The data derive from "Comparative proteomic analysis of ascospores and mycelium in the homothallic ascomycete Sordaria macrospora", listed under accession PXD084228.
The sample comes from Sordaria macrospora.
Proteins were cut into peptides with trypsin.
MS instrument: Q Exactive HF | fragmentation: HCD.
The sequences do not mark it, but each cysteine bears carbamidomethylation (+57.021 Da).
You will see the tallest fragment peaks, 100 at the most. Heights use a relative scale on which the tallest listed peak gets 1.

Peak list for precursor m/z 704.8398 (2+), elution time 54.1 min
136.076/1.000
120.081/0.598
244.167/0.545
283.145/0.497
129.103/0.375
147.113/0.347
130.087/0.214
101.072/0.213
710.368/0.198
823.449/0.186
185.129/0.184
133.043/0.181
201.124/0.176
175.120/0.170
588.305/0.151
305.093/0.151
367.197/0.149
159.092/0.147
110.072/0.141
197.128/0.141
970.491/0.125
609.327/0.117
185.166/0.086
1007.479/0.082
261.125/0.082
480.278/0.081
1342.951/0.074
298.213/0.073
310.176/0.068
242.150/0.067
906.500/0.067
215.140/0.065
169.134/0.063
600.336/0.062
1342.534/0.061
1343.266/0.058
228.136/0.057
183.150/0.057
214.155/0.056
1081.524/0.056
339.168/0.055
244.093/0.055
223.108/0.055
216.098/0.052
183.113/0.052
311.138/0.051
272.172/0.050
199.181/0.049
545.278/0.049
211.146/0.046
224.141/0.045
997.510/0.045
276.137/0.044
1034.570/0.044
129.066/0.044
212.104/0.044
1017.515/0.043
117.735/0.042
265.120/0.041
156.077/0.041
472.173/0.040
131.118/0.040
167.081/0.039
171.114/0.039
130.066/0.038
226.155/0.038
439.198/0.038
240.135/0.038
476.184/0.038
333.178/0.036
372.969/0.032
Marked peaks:
147.113,y1 +K
310.176,y2 +Y
367.197,y3 +G
480.278,y4 +L
609.327,y5 +E
710.368,y6 +T
823.449,y7 +L
970.491,y8 +M[+15.9949]
311.138,b2 +YF
439.198,b3 +Q
129.103,y1-18
130.087,y1-17
1081.524,y9-17
283.145,a2
171.114,int. LG
197.128,int. LT-18
215.140,int. LT
261.125,int. M[+15.9949]L
101.072,Q immonium
120.081,F immonium
136.076,Y immonium
What it could be: {"YFQM[+15.9949]LTELGYK": "strong"}
PTMs: oxidation on M4; Error: -6.7 ppm; Matched intensity: 54%; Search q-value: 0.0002; Protein match: 2-isopropylmalate synthase (SMACR_05453, A0A8S8ZLV2); Position in protein: 59-69